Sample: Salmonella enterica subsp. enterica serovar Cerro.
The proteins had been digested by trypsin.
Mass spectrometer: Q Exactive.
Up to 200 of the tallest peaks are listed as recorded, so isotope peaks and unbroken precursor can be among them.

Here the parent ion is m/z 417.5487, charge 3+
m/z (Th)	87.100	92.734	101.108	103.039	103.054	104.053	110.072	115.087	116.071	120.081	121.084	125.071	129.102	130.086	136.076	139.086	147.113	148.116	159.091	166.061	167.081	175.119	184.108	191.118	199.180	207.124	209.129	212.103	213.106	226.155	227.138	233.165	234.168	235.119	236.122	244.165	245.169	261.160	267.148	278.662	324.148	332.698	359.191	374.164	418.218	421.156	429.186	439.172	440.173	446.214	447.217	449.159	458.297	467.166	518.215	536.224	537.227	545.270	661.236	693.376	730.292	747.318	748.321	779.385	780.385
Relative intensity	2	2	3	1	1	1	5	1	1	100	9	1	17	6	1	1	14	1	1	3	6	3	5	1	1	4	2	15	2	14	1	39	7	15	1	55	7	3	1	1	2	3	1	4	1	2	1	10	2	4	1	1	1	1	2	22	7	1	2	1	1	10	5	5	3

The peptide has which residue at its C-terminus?
K (lysine).

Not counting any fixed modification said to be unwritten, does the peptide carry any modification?
The answer is no.

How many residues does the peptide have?
Residue count: 10.

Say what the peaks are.
m/z 147.11: y_1
m/z 244.17: y_2
m/z 359.19: y_3
m/z 545.27: y_4
m/z 779.39: y_6
m/z 261.16: b_2
m/z 129.10: y_1-H2O
m/z 130.09: y_1-NH3
m/z 226.16: y_2-H2O
m/z 227.14: y_2-NH3
m/z 233.17: a_2
m/z 184.11: internal PN-CO
m/z 207.12: internal PH-CO
m/z 212.10: internal PN
m/z 235.12: internal PH
m/z 324.15: internal HW
m/z 439.17: internal HWD
m/z 446.21: internal PNPH
m/z 536.22: internal PHWD
m/z 747.32: internal PNPHWD
m/z 101.11: imm(K)
m/z 110.07: imm(H)
m/z 120.08: imm(F)
m/z 159.09: imm(W)
m/z 121.08: imm(F) iso1
m/z 148.12: y_1 iso1
m/z 213.11: internal PN iso1
m/z 234.17: a_2 iso1
m/z 236.12: internal PH iso1
m/z 245.17: y_2 iso1
m/z 440.17: internal HWD iso1
m/z 447.22: internal PNPH iso1
m/z 537.23: internal PHWD iso1
m/z 748.32: internal PNPHWD iso1
m/z 780.39: y_6 iso1

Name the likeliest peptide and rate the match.
#1 FLPNPHWDPK | very strong

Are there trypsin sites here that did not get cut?
No missed cleavages.

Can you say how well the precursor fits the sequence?
Since the calculated m/z is 417.5487, the error works out to -0.1 ppm.

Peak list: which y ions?
y1, y2, y3, y4 and y6.